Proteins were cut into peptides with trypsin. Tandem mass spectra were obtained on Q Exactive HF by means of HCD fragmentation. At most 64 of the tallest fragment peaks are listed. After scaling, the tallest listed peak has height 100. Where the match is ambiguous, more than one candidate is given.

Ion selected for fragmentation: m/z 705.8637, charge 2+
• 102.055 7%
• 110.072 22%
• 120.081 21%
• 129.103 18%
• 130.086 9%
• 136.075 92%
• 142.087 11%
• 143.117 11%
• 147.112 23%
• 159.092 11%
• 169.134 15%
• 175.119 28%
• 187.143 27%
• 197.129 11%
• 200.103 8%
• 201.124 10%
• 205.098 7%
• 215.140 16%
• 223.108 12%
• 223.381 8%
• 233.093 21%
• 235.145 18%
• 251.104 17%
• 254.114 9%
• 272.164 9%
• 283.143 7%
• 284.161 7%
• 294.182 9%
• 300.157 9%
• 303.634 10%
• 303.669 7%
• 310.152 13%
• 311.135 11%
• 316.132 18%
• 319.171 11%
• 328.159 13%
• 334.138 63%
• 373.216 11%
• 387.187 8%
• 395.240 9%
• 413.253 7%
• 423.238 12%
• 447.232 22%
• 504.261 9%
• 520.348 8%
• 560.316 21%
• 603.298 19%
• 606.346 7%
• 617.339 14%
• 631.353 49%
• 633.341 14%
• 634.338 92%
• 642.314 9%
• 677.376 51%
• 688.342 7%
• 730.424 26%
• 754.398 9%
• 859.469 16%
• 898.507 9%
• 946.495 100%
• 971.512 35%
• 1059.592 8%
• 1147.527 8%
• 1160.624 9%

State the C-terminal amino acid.
Arginine (R).

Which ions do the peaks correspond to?
175.119 y1 +R
319.171 y3 +SG
447.232 y4 +Q
560.316 y5 +L
631.353 y6 +A
730.424 y7 +V
859.469 y8 +E
946.495 y9 +S
1059.592 y10 +I
1160.624 y11 +T
251.104 b2 +YS
233.093 b2-H2O
334.138 b3-H2O
223.108 a2
187.143 TI-CO internal
197.129 TI-H2O internal
201.124 IS internal
215.140 TI internal
300.157 EVA internal
387.187 SEVA internal
102.055 imm(E)
136.075 imm(Y)

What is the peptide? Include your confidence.
YSTISEVALQSGR
Estimated probability: 99%

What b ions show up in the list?
b2.

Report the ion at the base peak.
m/z 946.495 is identified as y9, representing the last 9 residues (SEVALQSGR), charge 1+.

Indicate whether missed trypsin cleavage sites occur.
Missed sites: 0.